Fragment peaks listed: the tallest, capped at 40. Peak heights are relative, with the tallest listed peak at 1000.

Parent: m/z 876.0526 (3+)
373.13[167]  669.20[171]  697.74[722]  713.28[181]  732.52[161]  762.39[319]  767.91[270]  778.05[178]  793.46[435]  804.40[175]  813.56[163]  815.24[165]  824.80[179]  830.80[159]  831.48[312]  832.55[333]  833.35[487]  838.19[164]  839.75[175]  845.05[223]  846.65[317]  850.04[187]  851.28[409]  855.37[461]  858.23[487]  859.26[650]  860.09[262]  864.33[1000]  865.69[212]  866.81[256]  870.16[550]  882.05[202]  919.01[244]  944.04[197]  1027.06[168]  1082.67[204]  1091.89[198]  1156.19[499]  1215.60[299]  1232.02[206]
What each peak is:
m/z 373.13: y3-NH3+
m/z 697.74: y12++
m/z 762.39: y6+
m/z 804.40: y14++ or y21+++
m/z 833.35: y22+++
m/z 855.37: y15++
m/z 870.16: precursor-H2O+++
m/z 919.01: y16++
m/z 1027.06: y18++
m/z 1082.67: y19-H2O++
m/z 1091.89: y19++
m/z 1156.19: y20++
m/z 1215.60: b11-H2O+
m/z 1232.02: b22-NH3++ or b22-H2O++
Candidate: ESVEESEKTVDSGEEQTENEKDK, probability 0.90
PTMs: none
Monoisotopic mass: 2625.1413 Da
Mass error: -2.0 ppm
Share of listed intensity explained: 39%
Bond coverage: 8 of 22
Protein: Ion-translocating oxidoreductase complex subunit B (rnfB, A0AAC9QY06)
Location: 316-338
Organism: Eubacterium limosum
Neutral mass: 2625.136 Da
Order not fixed by the main ion series: S2-V3, S6-E7, T9-D11, S12-T17, E18-K23

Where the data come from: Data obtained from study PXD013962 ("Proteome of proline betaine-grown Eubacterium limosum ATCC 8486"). Organism: Eubacterium limosum. The study asks which enzymes let the human gut acetogen Eubacterium limosum demethylate proline betaine to N-methyl proline. Cells grown on defined medium with proline betaine were profiled by proteomics, and the proteomes were compared with lactate-grown cells to find the proline betaine:tetrahydrofolate methyltransferase system. Sample conditions: strain: ATCC 8486; material: cells; medium: defined medium with 50 mM proline betaine; treatment: growth substrate proline betaine. Proteolytic enzyme: trypsin. The instrument was Orbitrap Fusion. Fragment masses are of low resolution, good to about 0.5 m/z.